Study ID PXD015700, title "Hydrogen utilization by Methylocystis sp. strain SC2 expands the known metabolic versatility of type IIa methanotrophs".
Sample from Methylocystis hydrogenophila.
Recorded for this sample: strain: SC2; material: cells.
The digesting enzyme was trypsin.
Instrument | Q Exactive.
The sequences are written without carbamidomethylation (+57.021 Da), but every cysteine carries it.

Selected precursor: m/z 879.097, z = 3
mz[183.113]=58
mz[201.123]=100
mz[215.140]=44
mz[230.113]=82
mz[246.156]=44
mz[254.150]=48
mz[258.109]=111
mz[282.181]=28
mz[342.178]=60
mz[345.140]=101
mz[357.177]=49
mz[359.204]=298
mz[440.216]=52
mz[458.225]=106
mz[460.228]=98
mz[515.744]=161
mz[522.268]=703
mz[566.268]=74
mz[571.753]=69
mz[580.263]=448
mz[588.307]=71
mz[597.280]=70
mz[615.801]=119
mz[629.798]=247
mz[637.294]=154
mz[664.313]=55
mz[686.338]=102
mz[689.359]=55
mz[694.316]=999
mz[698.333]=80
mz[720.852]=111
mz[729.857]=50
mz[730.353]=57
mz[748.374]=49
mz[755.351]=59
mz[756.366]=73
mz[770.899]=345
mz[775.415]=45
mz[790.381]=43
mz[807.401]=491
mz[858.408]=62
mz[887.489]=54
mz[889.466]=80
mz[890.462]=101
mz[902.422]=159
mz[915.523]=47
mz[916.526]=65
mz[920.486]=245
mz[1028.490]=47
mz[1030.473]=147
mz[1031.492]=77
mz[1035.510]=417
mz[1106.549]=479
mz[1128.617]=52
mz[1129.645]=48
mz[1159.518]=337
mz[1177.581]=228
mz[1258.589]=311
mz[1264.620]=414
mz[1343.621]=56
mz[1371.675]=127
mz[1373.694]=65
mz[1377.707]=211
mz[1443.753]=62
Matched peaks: internal SL-H2O = 183.113 | internal SL = 201.123 | internal QT = 230.113 | internal QE = 258.109 | y(3)-NH3 = 342.178 | internal SAAD = 345.140 | internal QEV = 357.177 | y(3) = 359.204 | b(9)(2+) = 515.744 | y(4) = 522.268 | b(10)-NH3(2+) = 571.753 | b(10)(2+) = 580.263 | b(5) = 597.280 | b(11)(2+) = 629.798 | y(5) = 637.294 | b(12)(2+) = 686.338 | y(13)(2+) = 689.359 | y(6) = 694.316 | b(6) = 698.333 | b(13)-H2O(2+) = 720.852 | b(13)(2+) = 729.857 | b(13)(2+)+i = 730.353 | b(7) = 755.351 | b(14)-H2O(2+) = 756.366 | y(7)-NH3 = 790.381 | y(7) = 807.401 | b(16)(2+) = 858.408 | b(8) = 902.422 | y(8) = 920.486 | b(9) = 1030.473 | y(9) = 1035.510 | y(10) = 1106.549 | b(10) = 1159.518 | y(11) = 1177.581 | b(11) = 1258.589 | y(12) = 1264.620 | b(12) = 1371.675 | y(13) = 1377.707
Putative peptide: MSLHQTGFQEVLSAADLLGDYPSR, firm
Mods: none
Calculated monoisotopic mass: 2634.2748 Da
Intensity explained: 80%
Precursor neutral mass: 2634.269 Da
Order not fixed by the main ion series: M1-Q5, P22-R24